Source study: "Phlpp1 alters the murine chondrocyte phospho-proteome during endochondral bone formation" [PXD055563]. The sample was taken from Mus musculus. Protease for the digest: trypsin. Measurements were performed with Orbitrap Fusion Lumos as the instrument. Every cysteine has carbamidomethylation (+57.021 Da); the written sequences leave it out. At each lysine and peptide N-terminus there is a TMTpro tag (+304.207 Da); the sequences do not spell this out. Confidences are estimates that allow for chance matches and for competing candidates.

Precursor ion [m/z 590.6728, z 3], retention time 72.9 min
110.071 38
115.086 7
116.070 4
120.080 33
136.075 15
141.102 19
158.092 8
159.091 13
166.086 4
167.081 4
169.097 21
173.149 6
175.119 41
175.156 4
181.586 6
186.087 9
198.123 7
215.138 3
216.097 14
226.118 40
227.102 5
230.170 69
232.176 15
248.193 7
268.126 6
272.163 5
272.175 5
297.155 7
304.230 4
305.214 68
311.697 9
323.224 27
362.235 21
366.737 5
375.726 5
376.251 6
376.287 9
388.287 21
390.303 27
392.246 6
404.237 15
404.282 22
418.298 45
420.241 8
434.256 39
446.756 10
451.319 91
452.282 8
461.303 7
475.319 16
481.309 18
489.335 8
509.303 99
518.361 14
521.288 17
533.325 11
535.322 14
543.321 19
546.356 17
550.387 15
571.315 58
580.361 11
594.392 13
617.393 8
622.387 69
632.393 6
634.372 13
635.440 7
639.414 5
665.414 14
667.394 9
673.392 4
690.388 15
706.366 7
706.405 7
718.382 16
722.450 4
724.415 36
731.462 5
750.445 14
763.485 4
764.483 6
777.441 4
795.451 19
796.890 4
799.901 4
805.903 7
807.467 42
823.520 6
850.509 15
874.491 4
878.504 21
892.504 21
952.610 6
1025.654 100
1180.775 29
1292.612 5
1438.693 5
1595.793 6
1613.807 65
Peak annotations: 451.32 [y1 +K]; 580.36 [y2 +E]; 667.39 [y3 +S]; 724.42 [y4 +G]; 795.45 [y5 +A]; 892.50 [y6 +P]; 446.76 [y6(2+)]; 362.24 [b1 +G]; 509.30 [b2 +F]; 622.39 [b3 +L]; 750.45 [b4 +Q]; 807.47 [b5 +G]; 878.50 [b6 +A]; 706.41 [y4-H2O]; 777.44 [y5-H2O]; 874.49 [y6-H2O]; 481.31 [a2]; 594.39 [a3]; 722.45 [a4]; 850.51 [a6]; 216.10 [internal AGS]; 226.12 [internal GAP]; 297.16 [internal GAPA]; 120.08 [imm F]; 305.21 [intact tag]
Hits:
#1 GFLQGAPAGSEK | confident
PTMs: only the fixed ones
Theoretical neutral mass: 1768.9969 Da
Precursor error: -0.2 ppm
Explained intensity: 38%
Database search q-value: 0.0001
From protein: Zinc finger transcription factor Trps1 (Trps1, Q925H1)
Protein positions: 851-862
Organism: Mus musculus